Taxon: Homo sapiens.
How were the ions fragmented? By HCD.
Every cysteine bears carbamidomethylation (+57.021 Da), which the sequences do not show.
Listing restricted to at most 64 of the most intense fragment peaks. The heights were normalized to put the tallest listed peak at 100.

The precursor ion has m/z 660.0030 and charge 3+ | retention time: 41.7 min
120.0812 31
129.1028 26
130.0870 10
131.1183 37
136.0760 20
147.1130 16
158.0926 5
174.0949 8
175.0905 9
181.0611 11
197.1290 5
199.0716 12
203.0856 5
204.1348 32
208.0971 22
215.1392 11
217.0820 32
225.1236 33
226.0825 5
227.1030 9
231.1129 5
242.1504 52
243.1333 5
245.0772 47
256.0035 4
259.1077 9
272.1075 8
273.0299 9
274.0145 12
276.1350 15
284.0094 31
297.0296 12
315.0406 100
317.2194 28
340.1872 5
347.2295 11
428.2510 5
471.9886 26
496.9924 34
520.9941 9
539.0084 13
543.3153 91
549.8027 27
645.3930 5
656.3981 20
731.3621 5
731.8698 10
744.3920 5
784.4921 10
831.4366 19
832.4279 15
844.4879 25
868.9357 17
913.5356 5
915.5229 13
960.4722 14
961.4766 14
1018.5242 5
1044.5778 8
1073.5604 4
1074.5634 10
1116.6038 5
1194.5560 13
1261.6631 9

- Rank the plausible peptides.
  LQFQNSSEMEKIPEIGK (near certain, 99%)

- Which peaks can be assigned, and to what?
  120.0812 imm(F), 129.1028 y1-H2O, 130.0870 y1-NH3, 147.1130 y1, 204.1348 y2, 225.1236 b2-NH3, 242.1504 b2, 317.2194 y3, 340.1872 internal IPE, 428.2510 y4-H2O, 543.3153 y5, 656.3981 y6, 731.3621 y13++, 784.4921 y7, 868.9357 y15++, 913.5356 y8, 1044.5778 y9

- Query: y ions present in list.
  y1, y2, y3, y5, y6, y7, y8, y9, y13 and y15.